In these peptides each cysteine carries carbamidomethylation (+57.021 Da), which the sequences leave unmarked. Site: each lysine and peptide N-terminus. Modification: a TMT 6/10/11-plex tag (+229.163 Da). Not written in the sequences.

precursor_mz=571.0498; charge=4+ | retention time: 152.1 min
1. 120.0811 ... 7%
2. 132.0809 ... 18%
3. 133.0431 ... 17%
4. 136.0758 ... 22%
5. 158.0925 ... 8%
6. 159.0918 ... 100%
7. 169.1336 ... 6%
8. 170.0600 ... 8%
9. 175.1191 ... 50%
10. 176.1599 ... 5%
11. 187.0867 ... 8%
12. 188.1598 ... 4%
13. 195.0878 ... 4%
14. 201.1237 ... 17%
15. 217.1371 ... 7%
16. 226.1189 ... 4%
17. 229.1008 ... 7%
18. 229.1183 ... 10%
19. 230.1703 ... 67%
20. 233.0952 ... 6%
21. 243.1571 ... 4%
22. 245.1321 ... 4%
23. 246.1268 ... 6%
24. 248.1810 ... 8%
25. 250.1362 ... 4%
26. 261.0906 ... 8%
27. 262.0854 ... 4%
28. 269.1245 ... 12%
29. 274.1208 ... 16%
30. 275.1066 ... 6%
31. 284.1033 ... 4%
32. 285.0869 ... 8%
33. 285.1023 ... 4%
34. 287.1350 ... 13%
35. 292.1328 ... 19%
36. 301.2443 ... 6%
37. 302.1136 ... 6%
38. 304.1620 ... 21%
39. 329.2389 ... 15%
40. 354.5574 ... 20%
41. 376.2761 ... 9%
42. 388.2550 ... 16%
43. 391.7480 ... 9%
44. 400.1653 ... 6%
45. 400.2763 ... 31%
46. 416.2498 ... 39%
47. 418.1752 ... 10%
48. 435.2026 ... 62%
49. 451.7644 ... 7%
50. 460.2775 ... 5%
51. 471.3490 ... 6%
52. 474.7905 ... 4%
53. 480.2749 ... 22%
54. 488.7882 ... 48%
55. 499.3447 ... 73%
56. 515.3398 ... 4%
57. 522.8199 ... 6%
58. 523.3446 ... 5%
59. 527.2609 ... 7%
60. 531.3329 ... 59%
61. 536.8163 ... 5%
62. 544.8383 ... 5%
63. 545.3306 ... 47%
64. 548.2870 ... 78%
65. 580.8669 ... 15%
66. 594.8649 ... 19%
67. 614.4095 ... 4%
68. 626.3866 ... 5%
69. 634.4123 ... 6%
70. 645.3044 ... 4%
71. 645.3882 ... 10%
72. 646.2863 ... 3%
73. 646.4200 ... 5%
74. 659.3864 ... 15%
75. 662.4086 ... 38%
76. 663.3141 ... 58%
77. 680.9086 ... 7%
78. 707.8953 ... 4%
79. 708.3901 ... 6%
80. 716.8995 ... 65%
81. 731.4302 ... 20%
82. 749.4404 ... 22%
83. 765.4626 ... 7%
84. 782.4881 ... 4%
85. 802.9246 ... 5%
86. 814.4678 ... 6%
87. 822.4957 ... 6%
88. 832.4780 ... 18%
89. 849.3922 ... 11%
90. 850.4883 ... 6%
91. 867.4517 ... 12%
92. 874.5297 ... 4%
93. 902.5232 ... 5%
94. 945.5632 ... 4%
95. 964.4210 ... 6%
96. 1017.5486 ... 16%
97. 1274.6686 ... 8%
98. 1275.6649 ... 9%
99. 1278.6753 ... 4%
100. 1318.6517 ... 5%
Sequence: WPIRHGIVEDWDLMER
Chance of being right: 0.99
Alternative assignments: nothing close
Modifications: only the fixed ones
Elemental formula: C101[13C]4H158N27[15N]O27S
Theoretical neutral mass: 2280.1676 Da
Mass error: +1.1 ppm
Matched intensity: 58%
Bond coverage: 14 of 15
Residues the ladder does not order: P2-I3
Assigned peaks:
| m/z | ion |
|---|---|
| 158.09 | y1-NH3 |
| 159.09 | W immonium |
| 175.12 | y1 |
| 195.09 | int HG |
| 201.12 | int VE-CO |
| 217.14 | int LM-CO |
| 229.12 | int VE |
| 230.17 | tag ion |
| 233.10 | int ME-CO |
| 245.13 | int LM |
| 261.09 | int ME |
| 274.12 | int DW-CO |
| 287.14 | y2-NH3 |
| 302.11 | int DW |
| 304.16 | y2 |
| 388.26 | a1 |
| 391.75 | b4++ |
| 416.25 | b1 |
| 418.18 | y3-NH3 |
| 435.20 | y3 |
| 451.76 | b5-NH3++ |
| 460.28 | b5++ |
| 480.27 | b6-NH3++ |
| 488.79 | b6++ |
| 536.82 | b7-NH3++ |
| 545.33 | b7++ |
| 548.29 | y4 |
| 594.86 | b8++ |
| 626.39 | b3 |
| 645.30 | y5-H2O |
| 646.29 | y5-NH3 |
| 659.39 | b9++ |
| 663.31 | y5 |
| 707.90 | b10-H2O++ |
| 708.39 | b10-NH3++ |
| 716.90 | b10++ |
| 765.46 | b4-NH3 |
| 782.49 | b4 |
| 849.39 | y6 |
| 867.45 | b12++ |
| 902.52 | b5-NH3 |
| 964.42 | y7 |

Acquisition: Organism: Homo sapiens. The protein sample was treated with trypsin for digestion. Peptides were fragmented with HCD and the spectra were recorded on Q Exactive.